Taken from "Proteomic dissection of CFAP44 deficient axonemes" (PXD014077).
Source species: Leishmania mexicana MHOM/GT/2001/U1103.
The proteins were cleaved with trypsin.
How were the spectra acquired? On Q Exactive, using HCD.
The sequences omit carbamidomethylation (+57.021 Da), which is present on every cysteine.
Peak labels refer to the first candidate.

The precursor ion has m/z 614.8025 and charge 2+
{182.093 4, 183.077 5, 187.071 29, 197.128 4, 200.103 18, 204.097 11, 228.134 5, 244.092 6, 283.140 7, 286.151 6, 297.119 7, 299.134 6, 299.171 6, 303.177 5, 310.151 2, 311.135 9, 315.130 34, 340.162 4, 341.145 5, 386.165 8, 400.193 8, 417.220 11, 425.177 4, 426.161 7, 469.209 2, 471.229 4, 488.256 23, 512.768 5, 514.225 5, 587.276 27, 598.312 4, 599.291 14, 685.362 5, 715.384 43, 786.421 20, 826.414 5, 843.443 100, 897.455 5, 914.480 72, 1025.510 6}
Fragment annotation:
  303.18 y2
  417.22 y3
  488.26 y4
  715.38 y6
  786.42 y7
  843.44 y8
  914.48 y9
  187.07 b2
  315.13 b3
  386.17 b4
  514.23 b6
  286.15 y2-NH3
  400.19 y3-NH3
  471.23 y4-NH3
  599.29 y5-NH3
  826.41 y8-NH3
  897.46 y9-NH3
  1025.51 y10-NH3
  297.12 b3-H2O
  425.18 b5-H2O
  426.16 b5-NH3
  200.10 internal AQ
  228.13 internal VQ
  299.17 internal AVQ
Leading candidate: DAQAGAVQANQR (0.99)
Modified residues: none
Monoisotopic mass: 1227.5956 Da
Share of listed intensity explained: 81%
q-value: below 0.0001
Species: Leishmania mexicana